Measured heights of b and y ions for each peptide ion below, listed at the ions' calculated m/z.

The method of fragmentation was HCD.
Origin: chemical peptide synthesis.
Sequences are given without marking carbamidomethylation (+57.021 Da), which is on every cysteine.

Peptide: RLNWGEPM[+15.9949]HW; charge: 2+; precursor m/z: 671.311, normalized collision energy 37
- 205.097=6 (y1)
- 270.192=3 (b2)
- 314.172=2 (b5 2+)
- 342.156=41 (y2)
- 378.693=3 (b6 2+)
- 384.235=6 (b3)
- 427.219=2 (b7 2+)
- 570.315=9 (b4)
- 586.244=3 (y4)
- 627.336=19 (b5)
- 756.379=100 (b6)
- 853.432=14 (b7)
- 1000.467=20 (b8)

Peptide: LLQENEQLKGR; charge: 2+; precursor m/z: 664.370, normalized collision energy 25
- 175.119=3 (y1)
- 227.175=19 (b2)
- 232.140=31 (y2)
- 355.234=16 (b3)
- 360.235=15 (y3)
- 422.735=2 (y7 2+)
- 473.319=9 (y4)
- 484.277=6 (b4)
- 487.257=4 (y8 2+)
- 551.286=100 (y9 2+)
- 598.320=2 (b5)
- 601.378=12 (y5)
- 607.828=48 (y10 2+)
- 727.362=5 (b6)
- 730.421=11 (y6)
- 844.464=27 (y7)
- 855.421=4 (b7)
- 968.505=6 (b8)
- 973.506=37 (y8)
- 1096.600=3 (b9)
- 1101.565=33 (y9)
- 1153.621=2 (b10)
- 1214.649=2 (y10)

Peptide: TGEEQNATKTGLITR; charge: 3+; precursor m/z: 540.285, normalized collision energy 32
- 159.076=55 (b2)
- 175.119=21 (y1)
- 276.167=8 (y2)
- 288.119=14 (b3)
- 389.251=16 (y3)
- 394.753=9 (y7 2+)
- 417.162=4 (b4)
- 445.277=6 (y8 2+)
- 480.795=17 (y9 2+)
- 502.335=7 (y4)
- 530.749=11 (b10 2+)
- 537.817=28 (y10 2+)
- 559.356=27 (y5)
- 601.846=24 (y11 2+)
- 660.404=48 (y6)
- 666.367=62 (y12 2+)
- 722.868=6 (b14 2+)
- 730.889=69 (y13 2+)
- 759.400=100 (y14 2+)
- 788.499=13 (y7)
- 889.547=17 (y8)
- 960.584=9 (y9)

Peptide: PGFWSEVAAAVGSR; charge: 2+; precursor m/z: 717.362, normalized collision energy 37
- 155.081=60 (b2)
- 175.119=8 (y1)
- 262.151=2 (y2)
- 302.150=50 (b3)
- 319.172=9 (y3)
- 418.241=6 (y4)
- 488.229=8 (b4)
- 489.278=10 (y5)
- 560.315=19 (y6)
- 575.261=5 (b5)
- 631.352=47 (y7)
- 704.304=4 (b6)
- 730.421=45 (y8)
- 803.372=2 (b7)
- 859.463=36 (y9)
- 874.409=1 (b8)
- 946.495=100 (y10)
- 1115.552=3 (b11)
- 1132.575=48 (y11)
- 1279.643=9 (y12)
- 1336.664=20 (y13)

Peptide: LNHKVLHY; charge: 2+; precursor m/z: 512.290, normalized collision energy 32
- 182.081=25 (y1)
- 228.134=20 (b2)
- 319.140=91 (y2)
- 398.727=100 (y6 2+)
- 421.753=50 (b7 2+)
- 432.224=24 (y3)
- 455.748=56 (y7 2+)
- 493.288=12 (b4)
- 531.293=29 (y4)
- 592.357=22 (b5)
- 659.388=58 (y5)
- 705.441=16 (b6)
- 796.446=36 (y6)
- 842.500=4 (b7)
- 910.489=5 (y7)

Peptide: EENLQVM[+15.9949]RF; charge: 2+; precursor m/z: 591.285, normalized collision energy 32
- 166.086=3 (y1)
- 259.092=28 (b2)
- 322.187=33 (y2)
- 348.679=1 (y5 2+)
- 373.135=26 (b3)
- 405.221=24 (y6 2+)
- 469.223=49 (y3)
- 486.219=7 (b4)
- 568.291=88 (y4)
- 696.350=100 (y5)
- 809.434=28 (y6)
- 923.477=31 (y7)
- 1052.519=2 (y8)

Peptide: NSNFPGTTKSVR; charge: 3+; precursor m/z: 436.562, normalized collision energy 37
- 175.119=30 (y1)
- 202.082=37 (b2)
- 245.161=5 (y4 2+)
- 274.187=5 (y2)
- 295.685=8 (y5 2+)
- 316.125=2 (b3)
- 346.208=9 (y6 2+)
- 361.219=42 (y3)
- 374.719=30 (y7 2+)
- 423.246=100 (y8 2+)
- 489.314=34 (y4)
- 496.780=8 (y9 2+)
- 590.362=30 (y5)
- 691.410=23 (y6)
- 748.431=76 (y7)
- 845.484=93 (y8)
- 992.552=2 (y9)

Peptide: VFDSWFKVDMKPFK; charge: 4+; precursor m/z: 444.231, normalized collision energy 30
- 147.113=20 (y1)
- 196.121=3 (y3 2+)
- 247.144=6 (b2)
- 294.181=15 (y2)
- 325.688=35 (y5 2+)
- 362.171=2 (b3)
- 383.202=2 (y6 2+)
- 391.234=100 (y3)
- 432.736=2 (y7 2+)
- 442.574=3 (y10 3+)
- 471.585=6 (y11 3+)
- 496.784=17 (y8 2+)
- 509.927=8 (y12 3+)
- 519.329=16 (y4)
- 558.950=6 (y13 3+)
- 570.318=38 (y9 2+)
- 650.369=20 (y5)
- 663.357=23 (y10 2+)
- 706.873=49 (y11 2+)
- 764.387=56 (y12 2+)
- 765.396=47 (y6)
- 864.465=39 (y7)
- 910.446=1 (b7)
- 992.560=17 (y8)
- 1124.541=1 (b9)
- 1139.628=11 (y9)

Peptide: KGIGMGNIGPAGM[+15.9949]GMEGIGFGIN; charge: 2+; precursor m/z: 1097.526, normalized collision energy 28
- 133.061=33 (y1)
- 246.145=20 (y2)
- 299.208=12 (b3)
- 303.166=14 (y3)
- 356.229=9 (b4)
- 450.235=22 (y4)
- 487.270=15 (b5)
- 507.256=45 (y5)
- 544.291=9 (b6)
- 620.340=8 (y6)
- 658.334=24 (b7)
- 677.362=17 (y7)
- 759.349=26 (b16 2+)
- 771.418=100 (b8)
- 787.860=54 (b17 2+)
- 806.404=8 (y8)
- 828.440=43 (b9)
- 844.402=24 (b18 2+)
- 872.913=24 (b19 2+)
- 937.445=14 (y9)
- 946.447=20 (b20 2+)
- 974.958=20 (b21 2+)
- 996.530=44 (b11)
- 1031.500=19 (b22 2+)
- 1053.551=18 (b12)
- 1200.586=22 (b13)
- 1423.634=11 (y15)
- 1517.691=8 (b16)

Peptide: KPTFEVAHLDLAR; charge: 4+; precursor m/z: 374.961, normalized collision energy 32
- 175.119=68 (y1)
- 226.155=88 (b2)
- 246.156=12 (y2)
- 327.203=22 (b3)
- 359.240=46 (y3)
- 362.709=79 (y6 2+)
- 398.227=28 (y7 2+)
- 447.761=7 (y8 2+)
- 474.267=84 (y4)
- 474.271=84 (b4)
- 512.283=10 (y9 2+)
- 512.285=10 (b9 2+)
- 587.351=100 (y5)
- 603.314=8 (b5)
- 636.341=4 (y11 2+)
- 724.410=22 (y6)
- 795.447=16 (y7)